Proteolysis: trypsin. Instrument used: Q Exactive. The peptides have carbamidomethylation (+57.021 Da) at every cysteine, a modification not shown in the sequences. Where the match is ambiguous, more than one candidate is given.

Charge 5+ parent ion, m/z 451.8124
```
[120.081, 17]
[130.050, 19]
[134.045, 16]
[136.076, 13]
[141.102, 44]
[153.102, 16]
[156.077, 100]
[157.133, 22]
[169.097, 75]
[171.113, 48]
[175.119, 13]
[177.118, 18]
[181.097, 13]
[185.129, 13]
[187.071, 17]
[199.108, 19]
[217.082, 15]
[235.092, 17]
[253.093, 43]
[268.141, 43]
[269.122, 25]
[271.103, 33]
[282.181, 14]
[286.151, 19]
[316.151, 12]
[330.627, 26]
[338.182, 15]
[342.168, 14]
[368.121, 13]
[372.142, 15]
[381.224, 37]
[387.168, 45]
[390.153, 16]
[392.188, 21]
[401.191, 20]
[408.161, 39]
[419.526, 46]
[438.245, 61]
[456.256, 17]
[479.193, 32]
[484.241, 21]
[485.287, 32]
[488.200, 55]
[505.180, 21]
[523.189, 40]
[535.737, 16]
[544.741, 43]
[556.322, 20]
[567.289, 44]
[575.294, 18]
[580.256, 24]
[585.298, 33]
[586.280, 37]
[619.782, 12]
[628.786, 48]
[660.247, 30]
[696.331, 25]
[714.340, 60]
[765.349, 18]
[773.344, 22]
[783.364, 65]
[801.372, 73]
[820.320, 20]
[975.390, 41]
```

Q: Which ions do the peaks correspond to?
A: y1+ +H = 156.077, y2+ +D = 271.103, y3+ +H = 408.161, y4+ +D = 523.189, y5+ +H = 660.247, y5++ = 330.627, y6++ +L = 387.168, y8+ +SD = 975.390, y8++ = 488.200, y9++ +I = 544.741, y10++ +A = 580.256, y11++ +P = 628.786, y11+++ = 419.526, b2+ +ER = 286.151, b4+ +IG = 456.256, b5+ +E = 585.298, b6+ +E = 714.340, b7+ +S = 801.372, b7++ = 401.191, y2-H2O+ = 253.093, y3-H2O+ = 390.153, y4-H2O+ = 505.180, y8-H2O++ = 479.193, y9-H2O++ = 535.737, y11-H2O++ = 619.782, b2-H2O+ = 268.141, b2-NH3+ = 269.122, b3-H2O+ = 381.224, b4-H2O+ = 438.245, b5-H2O+ = 567.289, b6-H2O+ = 696.331, b7-H2O+ = 783.364, b7-H2O++ = 392.188, int. PA-CO = 141.102, int. AI-CO = 157.133, int. PA = 169.097, int. IG = 171.113, int. PT-H2O = 181.097, int. AI = 185.129, int. GE = 187.071, int. PT = 199.108, int. ES = 217.082, int. PAI = 282.181, int. ISD = 316.151, int. DHD = 368.121, int. PAISD = 484.241

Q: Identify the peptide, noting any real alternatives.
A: ERIGEESPTPAISDLHDHDH [confident, 99%]